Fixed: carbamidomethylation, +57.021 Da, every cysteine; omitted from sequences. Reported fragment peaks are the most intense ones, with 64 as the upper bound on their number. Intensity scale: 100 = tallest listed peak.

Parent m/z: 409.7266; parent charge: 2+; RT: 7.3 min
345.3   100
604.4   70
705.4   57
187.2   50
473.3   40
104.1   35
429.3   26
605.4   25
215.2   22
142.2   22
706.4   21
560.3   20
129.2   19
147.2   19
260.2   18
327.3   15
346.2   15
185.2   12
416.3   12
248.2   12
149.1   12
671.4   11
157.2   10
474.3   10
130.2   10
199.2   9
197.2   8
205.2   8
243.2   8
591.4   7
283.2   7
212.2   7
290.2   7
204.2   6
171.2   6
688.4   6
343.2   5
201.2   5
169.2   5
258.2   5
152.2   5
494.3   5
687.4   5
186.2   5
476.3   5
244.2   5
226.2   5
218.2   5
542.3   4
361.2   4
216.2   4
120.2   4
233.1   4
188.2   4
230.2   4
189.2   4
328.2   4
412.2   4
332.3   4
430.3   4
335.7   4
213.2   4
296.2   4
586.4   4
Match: ITMGAPTK [99%]
Modifications: none
Matched intensity: 63%
Cleavages seen: 7 of 7
From protein: Uncharacterized protein (Nmar_1081, A9A4J9)
Residues: 38-45
Observed mass: 817.439 Da
Matched peaks:
* 147.2 = y1+
* 248.2 = y2+
* 345.3 = y3+
* 416.3 = y4+
* 473.3 = y5+
* 604.4 = y6+
* 705.4 = y7+
* 215.2 = b2+
* 346.2 = b3+
* 474.3 = b5+
* 129.2 = y1-H2O+
* 230.2 = y2-H2O+
* 327.3 = y3-H2O+
* 586.4 = y6-H2O+
* 687.4 = y7-H2O+
* 688.4 = y7-NH3+
* 197.2 = b2-H2O+
* 187.2 = a2+
* 104.1 = imm. M
* 605.4 = y6+ iso1
* 706.4 = y7+ iso1

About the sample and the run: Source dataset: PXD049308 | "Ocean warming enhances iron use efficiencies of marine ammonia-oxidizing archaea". Taxonomy: Nitrosopumilus maritimus SCM1. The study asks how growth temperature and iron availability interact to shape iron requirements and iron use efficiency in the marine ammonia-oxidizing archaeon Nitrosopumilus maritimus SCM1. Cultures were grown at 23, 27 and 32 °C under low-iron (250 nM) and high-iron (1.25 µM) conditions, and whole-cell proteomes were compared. The sample: strain: SCM1; material: whole cells; medium: trace metal clean medium with 1 mM ammonia. The digest was prepared with trypsin. Spectrometer: Orbitrap Fusion. The fragment scans are low resolution (about ±0.5 m/z).